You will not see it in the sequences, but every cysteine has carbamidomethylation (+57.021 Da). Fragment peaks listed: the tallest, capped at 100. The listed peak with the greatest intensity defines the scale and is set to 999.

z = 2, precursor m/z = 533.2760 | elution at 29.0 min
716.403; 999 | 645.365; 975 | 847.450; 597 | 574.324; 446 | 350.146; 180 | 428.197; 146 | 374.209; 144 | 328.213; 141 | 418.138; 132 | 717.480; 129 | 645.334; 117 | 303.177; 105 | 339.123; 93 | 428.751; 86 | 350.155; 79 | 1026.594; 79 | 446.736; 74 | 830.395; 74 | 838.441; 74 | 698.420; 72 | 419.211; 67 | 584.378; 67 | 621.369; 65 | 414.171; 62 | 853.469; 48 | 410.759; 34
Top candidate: AFMAASLAQR
Reliability: confident
Other possibilities: -
PTMs: none; Chemical formula: C46H76N14O13S; Calculated monoisotopic mass: 1064.5437 Da; Error: -5.9 ppm; Backbone bonds with an ion: 6 of 9; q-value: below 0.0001; Organism: Caulobacter vibrioides; Termini: one end was not made by the enzyme; Residues whose order the peaks leave open: A1-F2, S6-L7, Q9-R10
Annotation:
716.40 y_7
645.37 y_6
847.45 y_8
574.32 y_5
374.21 y_3
303.18 y_2
350.16 b_3

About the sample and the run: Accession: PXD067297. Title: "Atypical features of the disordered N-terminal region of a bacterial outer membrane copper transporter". Species of origin: Caulobacter vibrioides NA1000. Experimental condition: strain: NA1000; medium: PYE. Digestion enzyme: trypsin. Note that the instrument was timsTOF Pro.